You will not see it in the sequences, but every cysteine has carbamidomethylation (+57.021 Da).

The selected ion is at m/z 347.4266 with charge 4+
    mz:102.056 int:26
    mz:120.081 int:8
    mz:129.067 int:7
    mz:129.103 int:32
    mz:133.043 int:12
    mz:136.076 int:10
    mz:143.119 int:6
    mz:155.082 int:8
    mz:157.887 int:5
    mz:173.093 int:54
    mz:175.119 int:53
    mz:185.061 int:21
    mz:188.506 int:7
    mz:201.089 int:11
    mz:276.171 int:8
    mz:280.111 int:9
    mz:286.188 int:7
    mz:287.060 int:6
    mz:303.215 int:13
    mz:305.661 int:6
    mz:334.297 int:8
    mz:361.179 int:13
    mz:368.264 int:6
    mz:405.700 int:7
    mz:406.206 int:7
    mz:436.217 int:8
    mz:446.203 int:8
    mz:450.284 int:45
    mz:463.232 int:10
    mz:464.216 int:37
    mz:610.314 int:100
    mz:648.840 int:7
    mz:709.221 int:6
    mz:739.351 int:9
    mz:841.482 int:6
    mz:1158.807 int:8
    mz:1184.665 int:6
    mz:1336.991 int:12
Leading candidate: KYDGIAECFKR
Probability: 99%
Mods: only the fixed ones
Theoretical neutral mass: 1385.6762 Da
Mass error: +0.8 ppm
Bond coverage: 7 of 10
Observed mass: 1385.677 Da
Residues the ladder does not order: K1-G4
Marked peaks: {"610.314": "y4+", "173.093": "int(AE-CO)", "175.119": "y1+", "450.284": "y3+", "464.216": "b4+", "102.056": "imm(E)", "361.179": "y5-H2O++", "303.215": "y2+", "133.043": "imm(C(cam))", "201.089": "int(AE)", "136.076": "imm(Y)", "739.351": "y5+", "276.171": "int(FK)", "436.217": "a4+", "120.081": "imm(F)", "446.203": "b4-H2O+", "286.188": "y2-NH3+", "405.700": "y6++", "305.661": "y4++"}

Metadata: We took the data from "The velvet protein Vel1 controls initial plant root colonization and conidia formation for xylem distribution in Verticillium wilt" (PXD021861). The sample originates from Verticillium dahliae JR2. The peptides result from digestion with trypsin. Recorded on Q Exactive HF. Fragment m/z values are singly charged equivalents where a charge could be assigned, and as recorded otherwise.